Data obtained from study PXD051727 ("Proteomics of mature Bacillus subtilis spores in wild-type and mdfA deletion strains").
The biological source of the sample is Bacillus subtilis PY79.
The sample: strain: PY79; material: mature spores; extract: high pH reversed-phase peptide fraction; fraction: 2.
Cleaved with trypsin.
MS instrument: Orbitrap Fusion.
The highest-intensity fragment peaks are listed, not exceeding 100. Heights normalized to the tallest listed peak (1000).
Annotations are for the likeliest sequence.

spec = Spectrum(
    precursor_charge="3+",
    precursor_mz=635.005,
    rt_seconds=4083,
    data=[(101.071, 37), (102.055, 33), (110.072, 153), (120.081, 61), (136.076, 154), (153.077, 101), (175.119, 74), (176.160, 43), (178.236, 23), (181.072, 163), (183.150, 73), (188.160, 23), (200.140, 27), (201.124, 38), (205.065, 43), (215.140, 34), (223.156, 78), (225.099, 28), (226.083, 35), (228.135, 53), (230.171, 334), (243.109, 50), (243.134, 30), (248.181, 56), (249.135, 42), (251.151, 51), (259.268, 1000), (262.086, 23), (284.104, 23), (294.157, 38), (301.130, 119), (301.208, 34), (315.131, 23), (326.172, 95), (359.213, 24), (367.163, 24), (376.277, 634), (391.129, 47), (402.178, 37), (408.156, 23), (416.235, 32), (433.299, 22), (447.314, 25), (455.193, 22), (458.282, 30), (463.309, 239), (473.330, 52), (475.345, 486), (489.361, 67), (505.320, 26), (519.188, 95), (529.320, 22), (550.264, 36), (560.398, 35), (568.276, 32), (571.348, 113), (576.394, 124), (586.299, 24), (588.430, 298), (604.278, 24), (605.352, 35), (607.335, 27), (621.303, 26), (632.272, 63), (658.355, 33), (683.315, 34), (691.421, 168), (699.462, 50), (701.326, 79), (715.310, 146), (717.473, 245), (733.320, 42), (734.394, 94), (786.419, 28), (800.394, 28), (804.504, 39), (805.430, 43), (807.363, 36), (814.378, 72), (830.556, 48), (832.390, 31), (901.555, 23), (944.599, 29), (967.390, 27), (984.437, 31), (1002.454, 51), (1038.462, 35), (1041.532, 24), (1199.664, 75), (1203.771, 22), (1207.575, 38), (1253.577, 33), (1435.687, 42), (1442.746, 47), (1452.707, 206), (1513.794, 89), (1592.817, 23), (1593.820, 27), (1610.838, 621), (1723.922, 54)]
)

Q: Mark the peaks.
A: 376.277 [y1] | 463.309 [y2] | 576.394 [y3] | 691.421 [y4] | 804.504 [y5] | 901.555 [y6] | 301.130 [b2] | 402.178 [b3] | 586.299 [b5] | 701.326 [b6] | 800.394 [b7] | 1002.454 [b9] | 223.156 [y2-H2O++] | 683.315 [b6-H2O] | 984.437 [b9-H2O] | 326.172 [internal DPL] | 110.072 [imm H] | 136.076 [imm Y] | 230.171 [cleaved tag]

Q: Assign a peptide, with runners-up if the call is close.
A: YHTALDVSDPLDLSK[TMT6plex]
Certainty: 99%

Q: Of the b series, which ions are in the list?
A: b2, b3, b5, b6, b7 and b9.

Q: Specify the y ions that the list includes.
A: y1, y2, y3, y4, y5 and y6.

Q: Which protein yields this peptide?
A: DNA replication and repair protein RecF (recF, P05651), residues 225 to 239.

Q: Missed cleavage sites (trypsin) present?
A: Count: 0.